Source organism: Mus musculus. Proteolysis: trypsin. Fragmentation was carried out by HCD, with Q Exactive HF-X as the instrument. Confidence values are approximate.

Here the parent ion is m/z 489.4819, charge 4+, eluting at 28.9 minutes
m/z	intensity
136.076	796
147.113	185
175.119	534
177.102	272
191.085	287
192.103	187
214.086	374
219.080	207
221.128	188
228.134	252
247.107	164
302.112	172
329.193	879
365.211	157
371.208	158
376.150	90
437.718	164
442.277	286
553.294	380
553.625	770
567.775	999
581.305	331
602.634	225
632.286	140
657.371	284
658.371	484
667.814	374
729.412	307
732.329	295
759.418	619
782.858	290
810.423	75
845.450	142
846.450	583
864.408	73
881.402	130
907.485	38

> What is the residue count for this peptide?
The peptide has 15 residues.

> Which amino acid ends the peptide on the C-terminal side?
R = arginine.

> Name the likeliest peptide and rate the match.
1) VQYTEAEPYHNYRER	99%

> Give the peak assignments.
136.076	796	imm. Y
147.113	185	none
175.119	534	y1+
177.102	272	none
191.085	287	none
192.103	187	none
214.086	374	none
219.080	207	none
221.128	188	none
228.134	252	b2+
247.107	164	none
302.112	172	none
329.193	879	none
365.211	157	none
371.208	158	none
376.150	90	none
437.718	164	y6++
442.277	286	none
553.294	380	none
553.625	770	none
567.775	999	y8++
581.305	331	none
602.634	225	none
632.286	140	none
657.371	284	none
658.371	484	none
667.814	374	y10++
729.412	307	none
732.329	295	y11++
759.418	619	none
782.858	290	y12++
810.423	75	none
845.450	142	none
846.450	583	none
864.408	73	none
881.402	130	none
907.485	38	none

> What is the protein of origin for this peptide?
Zinc finger CCCH domain-containing protein 18 (Zc3h18, Q0P678), residues 386 to 400.

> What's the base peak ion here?
m/z 567.775 is due to y8++, that is, the last 8 residues (PYHNYRER), charge 2+.

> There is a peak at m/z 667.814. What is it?
The ion observed at m/z 667.814 is y10++. It represents the last 10 residues (AEPYHNYRER), charge 2+.

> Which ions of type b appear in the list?
b2.